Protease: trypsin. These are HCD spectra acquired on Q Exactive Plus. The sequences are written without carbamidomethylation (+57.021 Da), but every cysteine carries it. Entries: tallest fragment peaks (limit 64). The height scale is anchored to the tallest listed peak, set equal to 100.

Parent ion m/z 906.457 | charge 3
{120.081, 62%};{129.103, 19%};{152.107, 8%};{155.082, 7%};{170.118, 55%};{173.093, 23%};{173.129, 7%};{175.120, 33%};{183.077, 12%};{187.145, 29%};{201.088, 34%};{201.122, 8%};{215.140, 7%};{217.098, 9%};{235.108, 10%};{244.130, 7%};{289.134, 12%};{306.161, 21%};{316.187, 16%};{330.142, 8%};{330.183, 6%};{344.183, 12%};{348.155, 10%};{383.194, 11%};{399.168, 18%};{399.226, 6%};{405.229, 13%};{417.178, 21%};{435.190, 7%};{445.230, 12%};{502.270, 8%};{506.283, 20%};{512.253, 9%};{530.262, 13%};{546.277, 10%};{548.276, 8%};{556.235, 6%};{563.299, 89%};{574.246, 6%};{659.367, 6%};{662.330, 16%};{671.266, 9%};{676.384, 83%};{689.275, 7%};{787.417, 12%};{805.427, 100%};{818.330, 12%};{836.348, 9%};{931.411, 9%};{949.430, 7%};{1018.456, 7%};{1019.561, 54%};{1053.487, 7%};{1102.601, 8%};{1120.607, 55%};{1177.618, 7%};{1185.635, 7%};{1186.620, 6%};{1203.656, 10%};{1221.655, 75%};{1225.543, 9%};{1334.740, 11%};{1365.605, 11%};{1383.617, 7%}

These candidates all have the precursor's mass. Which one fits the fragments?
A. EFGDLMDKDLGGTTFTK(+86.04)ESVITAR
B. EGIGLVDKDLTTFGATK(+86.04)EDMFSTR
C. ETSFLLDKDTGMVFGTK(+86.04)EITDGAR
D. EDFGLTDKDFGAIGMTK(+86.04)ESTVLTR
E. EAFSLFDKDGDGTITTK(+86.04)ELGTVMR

E
How many b and y ions match? 1 for A, 1 for B, 1 for C, 5 for D and 18 for E.

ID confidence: 90%
Assignments: 120.081 imm F, 173.093 a2, 173.129 int. SL-28, 175.120 y1, 183.077 b2-18, 187.145 int. TI-28, 201.088 b2, 201.122 int. SL, 215.140 int. TI, 217.098 int. FS-18, 235.108 int. FS, 244.130 int. DK, 289.134 y2-17, 306.161 y2, 316.187 int. TK(+86.04), 330.142 b3-18, 330.183 y6-17^2, 344.183 int. K(+86.04)E, 348.155 b3, 405.229 y3, 417.178 b4-18, 435.190 b4, 445.230 int. TK(+86.04)E, 506.283 y4, 530.262 b5-18, 546.277 y5-17, 548.276 b5, 563.299 y5, 676.384 y6, 787.417 y7-18, 805.427 y7, 1019.561 y8, 1053.487 b9, 1102.601 y9-18, 1120.607 y9, 1203.656 y10-18, 1221.655 y10, 1225.543 b11, 1334.740 y11, 1365.605 b13-18, 1383.617 b13